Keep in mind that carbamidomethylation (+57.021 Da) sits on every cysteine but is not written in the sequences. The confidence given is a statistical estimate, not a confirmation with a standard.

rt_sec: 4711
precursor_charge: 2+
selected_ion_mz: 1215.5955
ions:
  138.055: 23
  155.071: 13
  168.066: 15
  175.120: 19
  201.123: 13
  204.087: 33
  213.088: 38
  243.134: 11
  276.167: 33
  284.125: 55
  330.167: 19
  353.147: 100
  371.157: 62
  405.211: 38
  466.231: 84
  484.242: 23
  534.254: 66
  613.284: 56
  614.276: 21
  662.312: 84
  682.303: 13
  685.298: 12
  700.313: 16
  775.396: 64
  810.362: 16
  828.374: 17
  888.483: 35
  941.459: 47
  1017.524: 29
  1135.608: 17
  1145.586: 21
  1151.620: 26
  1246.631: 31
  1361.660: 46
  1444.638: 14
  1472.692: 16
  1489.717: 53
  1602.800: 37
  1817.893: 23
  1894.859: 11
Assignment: [Delta:H(2)C(2)]-DAASLESQLQDTQELLQEETR
Confidence in the match: high, 90%
Modified residues: an acetaldehyde adduct on the N-terminus
Theoretical neutral mass: 2429.1558 Da
Precursor error: +8.5 ppm
Matched intensity: 86%
Bonds covered: 19 of 20
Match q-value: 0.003
Observed mass: 2429.176 Da
Residues whose order the peaks leave open: D1-A2
What each peak is: 175.120 [y1], 201.123 [internal SL], 213.088 [b2], 243.134 [internal LE], 276.167 [y2], 284.125 [b3], 330.167 [internal SLE], 353.147 [b4-H2O], 371.157 [b4], 405.211 [y3], 466.231 [b5-H2O], 484.242 [b5], 534.254 [y4], 613.284 [b6], 662.312 [y5], 682.303 [b7-H2O], 700.313 [b7], 775.396 [y6], 810.362 [b8-H2O], 828.374 [b8], 888.483 [y7], 941.459 [b9], 1017.524 [y8], 1145.586 [y9], 1246.631 [y10], 1361.660 [y11], 1472.692 [y12-NH3], 1489.717 [y12], 1602.800 [y13], 1817.893 [y15]

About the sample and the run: Sampled organism(s): Homo sapiens. Recorded for this sample: strain: SK-MEL-103; material: cells; treatment: bait: FLAG-S-NRAS Q61R; extract: tandem affinity purification (anti-FLAG then S-protein). The protease here was trypsin. Mass spectrometer: Q Exactive. Fragmentation method: HCD.